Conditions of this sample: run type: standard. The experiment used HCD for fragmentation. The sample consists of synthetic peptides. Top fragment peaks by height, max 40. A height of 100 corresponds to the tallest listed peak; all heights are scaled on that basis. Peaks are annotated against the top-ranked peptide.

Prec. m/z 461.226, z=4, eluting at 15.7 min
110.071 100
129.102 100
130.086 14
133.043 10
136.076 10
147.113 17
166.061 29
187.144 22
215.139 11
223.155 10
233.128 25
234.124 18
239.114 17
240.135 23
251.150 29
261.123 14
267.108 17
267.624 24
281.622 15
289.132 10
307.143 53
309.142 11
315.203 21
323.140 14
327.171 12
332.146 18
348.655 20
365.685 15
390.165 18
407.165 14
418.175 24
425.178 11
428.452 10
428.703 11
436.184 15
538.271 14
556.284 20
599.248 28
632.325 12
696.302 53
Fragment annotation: 147.113 is y1, 307.143 is y2, 436.184 is y3, 599.248 is y4, 696.302 is y5, 348.655 is y5++, 251.150 is b2, 129.102 is y1-H2O, 130.086 is y1-NH3, 289.132 is y2-H2O, 418.175 is y3-H2O, 223.155 is a2, 187.144 is internal TL-CO, 215.139 is internal TL, 233.128 is internal PY-CO, 239.114 is internal TH, 261.123 is internal PY, 267.108 is internal HE, 390.165 is internal PYE, 425.178 is internal HEGT, 110.071 is H immonium, 133.043 is C(cam) immonium, 136.076 is Y immonium
Assignment: IHEGTHTLEKPYEC[Carbamidomethyl]K (confidence 99%)
PTMs: carbamidomethylation on C14; Elemental formula: C80H124N22O26S; Calculated monoisotopic mass: 1840.8778 Da; Share of listed intensity explained: 69%; Bond coverage: 6 of 14; Measured neutral mass: 1840.875 Da